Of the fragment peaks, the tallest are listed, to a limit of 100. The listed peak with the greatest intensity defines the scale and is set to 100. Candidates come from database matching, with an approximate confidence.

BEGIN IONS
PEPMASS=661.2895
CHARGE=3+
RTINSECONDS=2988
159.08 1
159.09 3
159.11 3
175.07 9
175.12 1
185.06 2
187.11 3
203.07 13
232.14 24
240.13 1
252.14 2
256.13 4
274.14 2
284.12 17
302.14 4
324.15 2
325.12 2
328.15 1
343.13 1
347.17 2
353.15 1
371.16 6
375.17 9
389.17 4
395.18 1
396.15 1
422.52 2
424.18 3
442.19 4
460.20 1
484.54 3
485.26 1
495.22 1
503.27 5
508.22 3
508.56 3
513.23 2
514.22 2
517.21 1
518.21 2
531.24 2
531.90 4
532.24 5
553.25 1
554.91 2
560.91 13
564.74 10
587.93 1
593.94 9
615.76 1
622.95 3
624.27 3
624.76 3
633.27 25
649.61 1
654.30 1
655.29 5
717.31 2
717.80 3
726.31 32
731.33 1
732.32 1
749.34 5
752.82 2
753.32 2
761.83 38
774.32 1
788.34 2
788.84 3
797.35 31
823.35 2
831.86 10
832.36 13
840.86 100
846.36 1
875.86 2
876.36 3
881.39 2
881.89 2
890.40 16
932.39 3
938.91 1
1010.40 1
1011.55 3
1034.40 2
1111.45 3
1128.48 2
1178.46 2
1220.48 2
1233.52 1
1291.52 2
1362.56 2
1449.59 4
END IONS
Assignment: DSVSAAWHTYDMDRDGR
Posterior probability: 0.99
Close rivals: -
Elemental formula: C82H120N26O30S
Theoretical neutral mass: 1980.8384 Da
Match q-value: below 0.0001
Measured neutral mass: 1980.847 Da
Order not shown by the fragments: Y10-D11, M12-D13
Ions assigned: 159.08 = int(SA), 159.09 = imm. W, 159.11 = int(SV-28), 175.07 = a2, 175.12 = y1, 185.06 = b2-18, 187.11 = int(SV), 203.07 = b2, 232.14 = y2, 252.14 = y4^2, 274.14 = a3, 284.12 = b3-18, 302.14 = b3, 324.15 = int(WH), 347.17 = y3, 371.16 = b4-18, 375.17 = y6^2, 389.17 = b4, 395.18 = int(AWH), 442.19 = b5-18, 460.20 = b5, 485.26 = y4-18, 503.27 = y4, 513.23 = b6-18, 514.22 = y8^2, 517.21 = int(HTYD), 518.21 = int(DMDR), 531.24 = b6, 560.91 = y14^3, 564.74 = y9^2, 593.94 = y15^3, 622.95 = y16^3, 624.27 = y10-18^2, 624.76 = y10-17^2, 633.27 = y10^2, 655.29 = parent-18^3, 717.80 = y11-17^2, 726.31 = y11^2, 731.33 = y6-18, 732.32 = y6-17, 749.34 = y6, 752.82 = y12-18^2, 753.32 = y12-17^2, 761.83 = y12^2, 788.34 = y13-18^2, 788.84 = y13-17^2, 797.35 = y13^2, 831.86 = y14-18^2, 832.36 = y14-17^2, 840.86 = y14^2, 846.36 = y7-18, 875.86 = b15^2, 876.36 = b15^2 13C, 881.39 = y15-18^2, 881.89 = y15-17^2, 890.40 = y15^2, 1010.40 = y8-17, 1111.45 = y9-17, 1128.48 = y9, 1233.52 = b11

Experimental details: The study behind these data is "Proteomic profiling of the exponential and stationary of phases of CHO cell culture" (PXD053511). The biological material was derived from Cricetulus griseus. Sample conditions: strain: CHO-K1GS (non-antibody producing); material: cell pellet; medium: CD FortiCHO with 4 mM L-glutamine; treatment: cycloheximide before harvest; dose: 100 µg/ml for 5 min; time: 96 h (exponential phase). The digestion used trypsin. The instrument was Orbitrap Eclipse, and the fragmentation method was HCD.